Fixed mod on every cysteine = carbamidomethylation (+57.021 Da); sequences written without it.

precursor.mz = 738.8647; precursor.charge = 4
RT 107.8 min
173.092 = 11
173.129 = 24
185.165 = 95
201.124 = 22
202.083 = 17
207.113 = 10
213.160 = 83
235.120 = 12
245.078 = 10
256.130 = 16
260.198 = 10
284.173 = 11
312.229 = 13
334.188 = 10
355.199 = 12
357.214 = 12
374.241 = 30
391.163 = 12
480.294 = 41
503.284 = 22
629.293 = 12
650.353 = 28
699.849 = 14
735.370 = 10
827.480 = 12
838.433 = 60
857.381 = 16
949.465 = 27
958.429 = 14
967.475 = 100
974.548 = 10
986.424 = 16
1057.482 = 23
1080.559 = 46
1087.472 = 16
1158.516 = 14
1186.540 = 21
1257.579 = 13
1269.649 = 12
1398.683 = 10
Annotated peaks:
260.198 → y(2)
374.241 → y(3)
503.284 → y(4)
650.353 → y(5)
838.433 → y(7)
967.475 → y(8)
1080.559 → y(9)
213.160 → b(2)
312.229 → b(3)
1269.649 → b(12)
1398.683 → b(13)
699.849 → b(13)^2+
735.370 → b(14)^2+
357.214 → y(3)-NH3
949.465 → y(8)-H2O
185.165 → a(2)
173.129 → VT-CO internal
201.124 → VT internal
202.083 → SN internal
235.120 → PH internal
245.078 → DE internal
334.188 → PHV internal
391.163 → FEN internal
First choice: VLVTPHVGSYTDEAASNMIETSFENLK
Estimated probability: 90%
Modified residues: none | Theoretical neutral mass: 2951.4223 Da | Mass error: +2.5 ppm | Backbone bonds with an ion: 12 of 26 | Protein match: 4-phosphoerythronate dehydrogenase (pdxB, D5RE86) | Position in protein: 298-324 | Neutral mass: 2951.430 Da

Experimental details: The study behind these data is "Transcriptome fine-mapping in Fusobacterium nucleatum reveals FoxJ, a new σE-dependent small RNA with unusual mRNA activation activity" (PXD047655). This sample is of Fusobacterium nucleatum subsp. nucleatum ATCC 23726 origin. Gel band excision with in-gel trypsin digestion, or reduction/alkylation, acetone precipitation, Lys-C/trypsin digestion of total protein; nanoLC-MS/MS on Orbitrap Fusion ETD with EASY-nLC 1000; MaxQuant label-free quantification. Recorded for this sample: strain: ATCC 23726; material: cells; genome: NZ_CP028109.1. The enzyme used for digestion was trypsin. MS2 spectra: HCD, acquired on Orbitrap Fusion.